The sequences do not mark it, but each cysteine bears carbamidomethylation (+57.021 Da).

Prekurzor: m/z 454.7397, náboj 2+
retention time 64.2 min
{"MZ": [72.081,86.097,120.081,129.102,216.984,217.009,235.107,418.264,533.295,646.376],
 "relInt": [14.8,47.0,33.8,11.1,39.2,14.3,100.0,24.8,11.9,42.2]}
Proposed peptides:
1) DFLDTGLK | 90%
PTMs: none; Calculated monoisotopic mass: 907.4651 Da; Error: -0.3 ppm; Share of listed intensity explained: 80%; Cleavages seen: 3 of 7; Precursor neutral mass: 907.465 Da
Ions assigned: 86.097 is L/I immonium, 120.081 is F immonium, 129.102 is y(1)-18, 235.107 is a(2), 418.264 is y(4), 533.295 is y(5), 646.376 is y(6)

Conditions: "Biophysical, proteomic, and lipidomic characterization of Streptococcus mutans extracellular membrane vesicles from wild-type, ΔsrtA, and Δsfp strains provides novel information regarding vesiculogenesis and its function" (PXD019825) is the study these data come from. The sample under study is from Streptococcus mutans serotype C. Sample details: material: cytoplasmic membrane; medium: Terleckyj defined medium; genotype: sfp deletion. Digestion: trypsin. Data acquired on Q Exactive HF.